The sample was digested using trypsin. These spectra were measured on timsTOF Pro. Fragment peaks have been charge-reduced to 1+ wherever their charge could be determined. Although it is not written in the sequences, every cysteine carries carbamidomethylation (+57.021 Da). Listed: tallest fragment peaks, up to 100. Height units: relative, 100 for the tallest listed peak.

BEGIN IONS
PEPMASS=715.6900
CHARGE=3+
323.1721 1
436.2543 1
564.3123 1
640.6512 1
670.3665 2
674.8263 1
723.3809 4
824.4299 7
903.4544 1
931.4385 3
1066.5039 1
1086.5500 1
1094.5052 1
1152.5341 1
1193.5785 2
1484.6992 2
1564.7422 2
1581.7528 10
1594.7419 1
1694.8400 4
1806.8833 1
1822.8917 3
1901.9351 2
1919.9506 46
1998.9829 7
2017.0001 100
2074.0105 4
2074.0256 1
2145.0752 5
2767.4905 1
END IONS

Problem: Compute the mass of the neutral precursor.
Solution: The value is 2144.048 Da, the product of (m/z − 1.00728) and 3.

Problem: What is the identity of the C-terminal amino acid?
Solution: K, lysine.

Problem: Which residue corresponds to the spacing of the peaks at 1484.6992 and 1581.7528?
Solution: Between the peaks lies a gap of 97.0536, matching proline (P), for which the residue mass is 97.0528.

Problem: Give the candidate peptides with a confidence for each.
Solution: AGPPQIPHTCYVTGWGYIK [99%]

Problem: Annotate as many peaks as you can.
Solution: y17 2017.0001, y16 1919.9506, y13 1581.7528, y7 824.4299, y14 1694.8400, y6 723.3809, y15 1822.8917, PPQIPH internal 670.3665, y13-NH3 1564.7422, y12 1484.6992, y16-H2O 1901.9351, y16+++ 640.6512, b6 564.3123, y18 2074.0256, PPQI internal 436.2543, y9 1086.5500, b4 323.1721